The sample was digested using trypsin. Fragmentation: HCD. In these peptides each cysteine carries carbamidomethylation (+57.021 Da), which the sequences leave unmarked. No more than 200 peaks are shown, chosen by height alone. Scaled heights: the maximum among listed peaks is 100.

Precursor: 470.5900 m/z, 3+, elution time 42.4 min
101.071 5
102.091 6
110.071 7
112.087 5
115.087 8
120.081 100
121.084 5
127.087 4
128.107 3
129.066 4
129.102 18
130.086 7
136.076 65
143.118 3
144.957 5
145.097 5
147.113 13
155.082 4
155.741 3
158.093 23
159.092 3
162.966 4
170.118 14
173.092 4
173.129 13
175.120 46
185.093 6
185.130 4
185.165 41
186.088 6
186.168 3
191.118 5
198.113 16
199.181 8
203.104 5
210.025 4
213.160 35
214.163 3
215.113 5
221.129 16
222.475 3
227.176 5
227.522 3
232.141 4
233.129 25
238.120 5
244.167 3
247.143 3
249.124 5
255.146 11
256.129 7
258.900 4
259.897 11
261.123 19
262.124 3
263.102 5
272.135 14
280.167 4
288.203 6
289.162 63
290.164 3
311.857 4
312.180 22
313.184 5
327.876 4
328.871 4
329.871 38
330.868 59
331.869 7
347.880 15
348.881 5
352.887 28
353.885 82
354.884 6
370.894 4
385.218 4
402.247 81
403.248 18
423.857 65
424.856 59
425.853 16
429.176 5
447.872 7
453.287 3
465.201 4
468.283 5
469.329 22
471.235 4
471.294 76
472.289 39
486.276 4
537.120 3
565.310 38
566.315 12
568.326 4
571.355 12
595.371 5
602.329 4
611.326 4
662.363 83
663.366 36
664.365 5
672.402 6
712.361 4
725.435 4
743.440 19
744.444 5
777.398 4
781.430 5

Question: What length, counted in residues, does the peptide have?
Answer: It has 13 residues.

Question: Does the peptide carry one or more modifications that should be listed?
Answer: The answer is no.

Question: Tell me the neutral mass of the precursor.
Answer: That works out to 1408.748 Da: (m/z − 1.00728) × 3.

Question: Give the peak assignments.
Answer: 175.120 [y1], 232.141 [y2], 289.162 [y3], 402.247 [y4], 565.310 [y5], 662.363 [y6], 777.398 [y7], 213.160 [b2], 158.093 [y1-NH3], 215.113 [y2-NH3], 272.135 [y3-NH3], 385.218 [y4-NH3], 468.283 [b5-H2O], 185.165 [a2], 145.097 [int(AT-CO)], 155.082 [int(AT-H2O)], 173.092 [int(AT)], 185.093 [int(TT-H2O)], 185.130 [int(LA)], 203.104 [int(TT)], 221.129 [int(TF-CO)], 233.129 [int(PY-CO)], 249.124 [int(TF)], 261.123 [int(PY)], 263.102 [int(FD)], 465.201 [int(TTFD)], 112.087 [immonium R-NH3], 120.081 [immonium F], 136.076 [immonium Y], 121.084 [immonium F 13C], 186.168 [a2 13C], 214.163 [b2 13C], 262.124 [int(PY) 13C], 290.164 [y3 13C], 403.248 [y4 13C], 566.315 [y5 13C], 663.366 [y6 13C], 664.365 [y6 13C2]

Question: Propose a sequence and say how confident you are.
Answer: VLATTFDPYLGGR (confidence 90%)